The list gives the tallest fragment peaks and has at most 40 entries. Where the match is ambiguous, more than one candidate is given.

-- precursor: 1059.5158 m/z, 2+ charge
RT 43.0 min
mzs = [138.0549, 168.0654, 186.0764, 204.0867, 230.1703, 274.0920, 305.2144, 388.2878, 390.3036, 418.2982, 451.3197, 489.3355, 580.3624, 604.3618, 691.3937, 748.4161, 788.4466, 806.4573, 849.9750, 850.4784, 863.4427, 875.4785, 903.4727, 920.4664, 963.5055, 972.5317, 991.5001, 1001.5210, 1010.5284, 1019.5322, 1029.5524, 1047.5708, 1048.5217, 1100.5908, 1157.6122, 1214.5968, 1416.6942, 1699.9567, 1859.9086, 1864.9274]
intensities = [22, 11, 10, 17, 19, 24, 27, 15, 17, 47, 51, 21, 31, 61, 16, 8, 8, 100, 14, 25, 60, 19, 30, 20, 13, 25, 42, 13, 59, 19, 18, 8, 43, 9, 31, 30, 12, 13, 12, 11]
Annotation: 305.2144 (whole tag); 390.3036 (a1); 418.2982 (b1); 451.3197 (y1); 489.3355 (b2); 580.3624 (y2); 604.3618 (b3); 691.3937 (b4); 748.4161 (b5); 788.4466 (y4-H2O); 806.4573 (y4); 863.4427 (b6); 875.4785 (y5-H3PO4); 920.4664 (b7); 963.5055 (a8); 972.5317 (y6-H3PO4); 991.5001 (b8); 1010.5284 (parent-H3PO4++); 1029.5524 (y7-H3PO4); 1048.5217 (b9); 1100.5908 (y8-H3PO4); 1157.6122 (y9-H3PO4); 1214.5968 (b11-H3PO4); 1416.6942 (y12-H3PO4)
Best match: [+304.2071]-LADSGDGAGPS[+79.9663]PEEK[+304.2071]
Probability correct: 99%
PTMs: a TMTpro tag on the N-terminus, phosphorylation on S11 and a TMTpro tag on K15 | Formula: C74[13C]14H143N18[15N]4O35P | Monoisotopic mass: 2117.0175 Da | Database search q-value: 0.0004 | Protein match: G-patch domain and KOW motifs-containing protein (GPKOW, Q92917) | Order taken from the database: P10-S11, P12-E13

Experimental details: The sample was prepared from Homo sapiens. Recorded for this sample: strain: HEC-50B; material: cells; time: 12 days culture; extract: phosphopeptides (Fe-NTA enrichment); mixed conditions: wild type and MAPK14 knockout, 2D monolayer and 3D spheroid; fraction: 2. Digestion protease: trypsin. Instrument used: Orbitrap Exploris 480. Fragmentation used: HCD.